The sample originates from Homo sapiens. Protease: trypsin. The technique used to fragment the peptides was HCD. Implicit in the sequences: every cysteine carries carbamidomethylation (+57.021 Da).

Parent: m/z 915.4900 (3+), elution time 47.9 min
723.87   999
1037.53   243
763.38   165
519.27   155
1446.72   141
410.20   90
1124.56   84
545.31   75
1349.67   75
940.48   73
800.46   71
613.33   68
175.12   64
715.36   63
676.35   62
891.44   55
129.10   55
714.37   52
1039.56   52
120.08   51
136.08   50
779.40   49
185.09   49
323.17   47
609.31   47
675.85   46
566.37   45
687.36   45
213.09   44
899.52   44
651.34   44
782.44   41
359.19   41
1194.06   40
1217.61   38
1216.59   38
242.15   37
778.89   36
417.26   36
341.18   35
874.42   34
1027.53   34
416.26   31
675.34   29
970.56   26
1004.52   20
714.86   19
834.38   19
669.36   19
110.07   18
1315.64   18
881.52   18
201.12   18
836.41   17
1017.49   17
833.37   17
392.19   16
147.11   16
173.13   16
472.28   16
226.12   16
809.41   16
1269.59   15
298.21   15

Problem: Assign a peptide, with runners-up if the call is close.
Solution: ASTVLSQIVASIQPPQSPPETPQSGPK
How sure: very strong

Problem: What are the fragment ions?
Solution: 129.10 y1-H2O; 147.11 y1; 173.13 internal-TV-CO; 185.09 internal-SP; 201.12 internal-TV; 226.12 internal-QP; 242.15 internal-QI; 323.17 internal-QPP; 341.18 b4-H2O; 359.19 b4; 410.20 internal-PPQS; 472.28 b5; 519.27 y10^2; 613.33 y6; 669.36 b7-H2O; 675.34 y13^2; 675.85 y13^2 isotope; 676.35 y13^2 2nd isotope; 714.86 y14-H2O^2; 723.87 y14^2; 778.89 y15-H2O^2; 782.44 b8-H2O; 800.46 b8; 881.52 b9-H2O; 899.52 b9; 940.48 y9; 970.56 b10; 1037.53 y10; 1124.56 y11; 1349.67 y13; 1446.72 y14